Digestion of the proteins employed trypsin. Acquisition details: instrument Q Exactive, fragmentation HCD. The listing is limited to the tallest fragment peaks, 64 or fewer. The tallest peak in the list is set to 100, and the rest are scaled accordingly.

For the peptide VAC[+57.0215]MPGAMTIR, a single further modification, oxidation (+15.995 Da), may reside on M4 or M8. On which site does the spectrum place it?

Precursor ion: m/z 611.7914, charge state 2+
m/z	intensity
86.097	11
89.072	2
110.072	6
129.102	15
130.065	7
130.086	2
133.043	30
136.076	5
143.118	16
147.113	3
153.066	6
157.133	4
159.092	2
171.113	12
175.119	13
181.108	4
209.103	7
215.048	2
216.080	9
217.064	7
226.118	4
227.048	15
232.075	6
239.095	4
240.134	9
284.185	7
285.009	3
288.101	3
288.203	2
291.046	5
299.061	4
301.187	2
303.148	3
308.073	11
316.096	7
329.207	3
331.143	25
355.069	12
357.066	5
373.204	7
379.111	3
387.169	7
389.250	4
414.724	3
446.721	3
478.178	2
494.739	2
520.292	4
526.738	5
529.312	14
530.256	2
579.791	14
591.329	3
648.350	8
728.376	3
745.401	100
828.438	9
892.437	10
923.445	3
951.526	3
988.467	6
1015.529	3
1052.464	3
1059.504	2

Supporting ion data: y7^2 at 373.204, y6 at 648.350 and y7 at 745.401. Fit: M4, not M8. The peptide is VAC[+57.0215]M[+15.9949]PGAMTIR; the site is M4.

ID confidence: very high, 99%
Peak labels:
ion	m/z
y1	175.119
y2	288.203
y3	389.250
y4	520.292
y5	591.329
y6	648.350
y7	745.401
y7^2	373.204
y8	892.437
y8^2	446.721
y9	1052.464
y9^2	526.738
b2	171.113
b3	331.143
b4	478.178
y7-NH3	728.376
y8-CH4SO	828.438
y8-CH4SO^2	414.724
y9-CH4SO	988.467
y9-CH4SO^2	494.739
y10-CH4SO	1059.504
a2	143.118
a3	303.148
prec-CH4SO^2	579.791
int(PGA)	226.118
int(AC[+57.0215])	232.075
int(C[+57.0215]M[+15.9949])	308.073
int(AC[+57.0215]M[+15.9949])	379.111
immonium L/I	86.097
immonium C(cam)	133.043